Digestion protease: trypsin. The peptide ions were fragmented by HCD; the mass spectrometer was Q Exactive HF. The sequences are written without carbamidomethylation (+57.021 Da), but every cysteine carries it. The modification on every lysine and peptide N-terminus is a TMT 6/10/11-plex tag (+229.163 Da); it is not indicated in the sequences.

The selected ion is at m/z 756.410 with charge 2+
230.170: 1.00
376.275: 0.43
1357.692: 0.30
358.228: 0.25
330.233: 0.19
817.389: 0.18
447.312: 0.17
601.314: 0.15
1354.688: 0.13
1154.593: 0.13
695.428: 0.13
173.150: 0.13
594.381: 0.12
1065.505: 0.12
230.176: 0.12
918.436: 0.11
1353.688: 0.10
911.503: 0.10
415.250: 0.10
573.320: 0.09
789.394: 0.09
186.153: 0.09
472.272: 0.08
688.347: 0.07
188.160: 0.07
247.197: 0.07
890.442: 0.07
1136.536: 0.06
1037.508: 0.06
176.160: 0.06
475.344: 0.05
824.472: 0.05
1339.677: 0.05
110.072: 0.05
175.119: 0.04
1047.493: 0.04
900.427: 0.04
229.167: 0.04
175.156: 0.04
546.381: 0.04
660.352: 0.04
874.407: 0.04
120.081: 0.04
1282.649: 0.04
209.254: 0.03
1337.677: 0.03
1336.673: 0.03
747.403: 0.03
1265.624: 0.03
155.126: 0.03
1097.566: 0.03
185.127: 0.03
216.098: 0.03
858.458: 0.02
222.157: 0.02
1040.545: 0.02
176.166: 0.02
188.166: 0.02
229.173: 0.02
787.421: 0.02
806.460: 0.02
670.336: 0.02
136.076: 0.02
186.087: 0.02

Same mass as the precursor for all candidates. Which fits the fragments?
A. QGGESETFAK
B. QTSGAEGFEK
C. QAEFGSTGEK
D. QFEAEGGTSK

A.

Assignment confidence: very high
Labelled peaks: 376.275 is y1, 447.312 is y2, 594.381 is y3, 695.428 is y4, 824.472 is y5, 911.503 is y6, 1040.545 is y7, 1097.566 is y8, 1154.593 is y9, 358.228 is b1, 415.250 is b2, 472.272 is b3, 601.314 is b4, 688.347 is b5, 817.389 is b6, 918.436 is b7, 1065.505 is b8, 1136.536 is b9, 806.460 is y5-H2O, 670.336 is b5-H2O, 900.427 is b7-H2O, 1047.493 is b8-H2O, 330.233 is a1, 573.320 is a4, 660.352 is a5, 789.394 is a6, 890.442 is a7, 1037.508 is a8, 747.403 is precursor-H2O 2+, 120.081 is immonium F, 230.170 is cleaved tag